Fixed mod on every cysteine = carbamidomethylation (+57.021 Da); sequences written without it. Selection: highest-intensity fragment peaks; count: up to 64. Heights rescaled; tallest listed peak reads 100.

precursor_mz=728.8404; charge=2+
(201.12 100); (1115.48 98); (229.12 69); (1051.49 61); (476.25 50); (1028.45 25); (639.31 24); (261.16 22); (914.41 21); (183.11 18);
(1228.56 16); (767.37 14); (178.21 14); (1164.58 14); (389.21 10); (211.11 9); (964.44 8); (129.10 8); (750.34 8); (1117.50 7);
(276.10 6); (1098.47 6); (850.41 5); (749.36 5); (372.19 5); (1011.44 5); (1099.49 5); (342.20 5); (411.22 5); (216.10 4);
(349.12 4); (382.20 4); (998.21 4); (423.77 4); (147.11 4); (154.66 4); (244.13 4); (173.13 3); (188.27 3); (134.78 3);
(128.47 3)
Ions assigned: a2 201.12, y9 1115.48, b2 229.12, y4 476.25, y8 1028.45, y5 639.31, y2 261.16, y7 914.41, y10 1228.56, y6 767.37, y3 389.21, b2-H2O 211.11, y1-H2O 129.10, y6-NH3 750.34, internal M(ox)Q 276.10, y9-NH3 1098.47, y7-CH4SO 850.41, y6-H2O 749.36, y3-NH3 372.19, b3 342.20, b4-H2O 411.22, internal SQ 216.10, internal SNM(ox) 349.12, y1 147.11, y2-NH3 244.13
Likeliest peptide: EVISNM(ox)QYSQNK (99%)
Modified residues: oxidation on M6
Elemental formula: C60H97N17O23S
Calculated mass: 1455.6664 Da
Precursor mass error: -0.1 ppm
Share of listed intensity explained: 77%
Bonds covered: 10 of 11
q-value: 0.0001
Protein's organism: Trichoplusia ni
Residues whose order the peaks leave open: E1-V2

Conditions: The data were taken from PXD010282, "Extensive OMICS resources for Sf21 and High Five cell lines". Species in the dataset: Spodoptera frugiperda and Trichoplusia ni. Experimental condition: strain: High Five; material: cells; extract: tryptic peptides, high pH reversed-phase prefractionated; method: MaxQuant Andromeda peak list, HCD FTMS. Digestion enzyme: trypsin. Where isotope peaks gave a fragment's charge, it was converted to its singly charged m/z.